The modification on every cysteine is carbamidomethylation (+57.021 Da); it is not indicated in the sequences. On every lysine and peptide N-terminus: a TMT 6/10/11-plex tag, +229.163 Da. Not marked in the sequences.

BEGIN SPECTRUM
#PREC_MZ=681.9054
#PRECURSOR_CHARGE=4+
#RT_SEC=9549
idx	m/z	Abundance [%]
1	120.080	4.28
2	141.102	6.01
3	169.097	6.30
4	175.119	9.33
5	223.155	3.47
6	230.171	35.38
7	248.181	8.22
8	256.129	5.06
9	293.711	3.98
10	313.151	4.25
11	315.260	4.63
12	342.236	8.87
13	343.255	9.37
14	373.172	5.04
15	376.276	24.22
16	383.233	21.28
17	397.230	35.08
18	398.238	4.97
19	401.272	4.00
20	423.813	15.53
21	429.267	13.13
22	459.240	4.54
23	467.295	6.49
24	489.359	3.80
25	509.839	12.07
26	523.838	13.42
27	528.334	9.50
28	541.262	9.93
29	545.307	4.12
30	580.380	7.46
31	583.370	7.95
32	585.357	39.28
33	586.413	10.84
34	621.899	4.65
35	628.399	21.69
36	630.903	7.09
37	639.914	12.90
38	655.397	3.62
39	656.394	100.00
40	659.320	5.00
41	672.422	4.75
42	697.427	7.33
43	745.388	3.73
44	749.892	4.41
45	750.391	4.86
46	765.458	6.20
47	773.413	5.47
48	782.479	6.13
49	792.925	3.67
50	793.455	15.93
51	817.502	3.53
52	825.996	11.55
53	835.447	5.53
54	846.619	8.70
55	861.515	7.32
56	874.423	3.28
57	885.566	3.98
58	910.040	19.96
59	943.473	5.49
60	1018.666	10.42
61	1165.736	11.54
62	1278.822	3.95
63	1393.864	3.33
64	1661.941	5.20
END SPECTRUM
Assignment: AGAVGAHLPASGLDIFGDLKK
Estimated probability: 0.99
Formula: C116[13C]12H209N28[15N]3O33; Calculated monoisotopic mass: 2723.5943 Da; Bond coverage: 15 of 20; From protein: Signal peptidase complex catalytic subunit SEC11C (SEC11C, Q9BY50); Protein's organism: Homo sapiens
Peaks accounted for:
  120.080 Imm-F
  141.102 PA-CO internal
  169.097 PA internal
  230.171 whole tag
  256.129 PAS internal
  313.151 PASG internal
  373.172 SGLD internal
  376.276 y1
  397.230 b7++
  401.272 a3
  423.813 y3++
  429.267 b3
  509.839 y5++
  528.334 b4
  541.262 PASGLD internal
  583.370 y6++
  585.357 b5
  628.399 a6
  630.903 y7-H2O++
  639.914 y7++
  656.394 b6
  697.427 y8++
  765.458 a7
  782.479 y10++
  793.455 b7
  825.996 y11++
  846.619 y3
  861.515 y12++
  910.040 y13++
  1018.666 y5
  1165.736 y6
  1278.822 y7
Likely interfering peptide: NDEALRQLEAELGAER (3+), giving y1 175.119, b2 459.240, y5 545.307, b4 659.320, y7 745.388, y8 874.423

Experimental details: The sample was taken from Homo sapiens. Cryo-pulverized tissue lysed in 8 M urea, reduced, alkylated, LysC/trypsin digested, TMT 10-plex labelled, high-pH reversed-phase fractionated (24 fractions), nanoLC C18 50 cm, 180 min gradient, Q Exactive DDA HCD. Sample details: material: lung tissue; clinical group: never-smoker lung adenocarcinoma without EGFR or ALK alteration; extract: tryptic peptides, high-pH reversed-phase fraction, global proteome; fraction: 18. The enzyme used for digestion was trypsin. Instrument and fragmentation method: Q Exactive, HCD.